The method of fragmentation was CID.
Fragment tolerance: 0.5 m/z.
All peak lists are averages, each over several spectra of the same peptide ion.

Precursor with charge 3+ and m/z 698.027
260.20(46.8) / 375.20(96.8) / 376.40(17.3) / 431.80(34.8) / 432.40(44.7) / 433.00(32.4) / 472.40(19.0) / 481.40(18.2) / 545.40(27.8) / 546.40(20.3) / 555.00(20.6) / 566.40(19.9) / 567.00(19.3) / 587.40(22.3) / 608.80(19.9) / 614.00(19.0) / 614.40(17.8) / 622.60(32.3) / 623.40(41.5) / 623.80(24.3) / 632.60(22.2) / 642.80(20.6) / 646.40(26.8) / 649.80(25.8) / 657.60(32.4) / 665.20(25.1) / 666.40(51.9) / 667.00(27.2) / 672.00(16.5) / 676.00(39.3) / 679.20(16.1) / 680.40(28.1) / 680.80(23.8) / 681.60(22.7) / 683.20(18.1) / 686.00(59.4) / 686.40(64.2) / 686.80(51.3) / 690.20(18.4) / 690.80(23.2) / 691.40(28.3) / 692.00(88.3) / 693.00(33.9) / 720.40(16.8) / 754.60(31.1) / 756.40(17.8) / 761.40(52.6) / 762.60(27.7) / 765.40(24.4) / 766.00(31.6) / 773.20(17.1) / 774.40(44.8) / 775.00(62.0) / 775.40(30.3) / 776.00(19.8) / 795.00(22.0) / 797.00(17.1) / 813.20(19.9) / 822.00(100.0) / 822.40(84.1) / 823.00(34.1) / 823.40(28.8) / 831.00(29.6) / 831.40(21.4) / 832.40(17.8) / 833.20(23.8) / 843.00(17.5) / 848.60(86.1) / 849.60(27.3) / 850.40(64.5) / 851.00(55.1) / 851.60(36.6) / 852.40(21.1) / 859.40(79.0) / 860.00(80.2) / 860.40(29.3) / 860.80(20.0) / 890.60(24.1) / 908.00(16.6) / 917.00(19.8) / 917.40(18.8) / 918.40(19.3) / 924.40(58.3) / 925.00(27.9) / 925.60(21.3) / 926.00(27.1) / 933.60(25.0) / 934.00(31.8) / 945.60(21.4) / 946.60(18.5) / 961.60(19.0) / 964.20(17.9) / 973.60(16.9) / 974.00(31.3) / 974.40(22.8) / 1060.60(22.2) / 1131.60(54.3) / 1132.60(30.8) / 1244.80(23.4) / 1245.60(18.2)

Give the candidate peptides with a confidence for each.
LLSDGTSSALDALSDTLGDIK, probability 99%

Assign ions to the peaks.
260.20 = y2, 375.20 = y3, 432.40 = y4, 545.40 = y5, 646.40 = y6, 848.60 = y8, 961.60 = y9, 481.40 = y9(2+), 933.60 = y19(2+), 587.40 = b6, 945.60 = b10, 1060.60 = b11, 1131.60 = b12, 566.40 = b12(2+), 774.40 = b16(2+), 831.00 = b17(2+), 859.40 = b18(2+), 917.00 = b19(2+), 973.60 = b20(2+), 614.00 = b13-H2O(2+), 765.40 = b16-H2O(2+), 822.00 = b17-H2O(2+), 850.40 = b18-H2O(2+), 908.00 = b19-H2O(2+), 666.40 = y13(2+) or b14(2+), 761.40 = y7 or b8, 692.00 = precursor-H2O(3+), 376.40 = y3 isotope, 849.60 = y8 isotope, 1132.60 = b12 isotope

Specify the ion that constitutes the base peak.
Assignment for m/z 822.00: b17-H2O(2+), i.e. the first 17 residues (LLSDGTSSALDALSDTL), charge 2+ after loss of water.

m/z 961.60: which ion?
The signal at m/z 961.60 is annotated y9: the last 9 residues (LSDTLGDIK), charge 1+.

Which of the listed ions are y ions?
y2, y3, y4, y5, y6, y8, y9 and y19.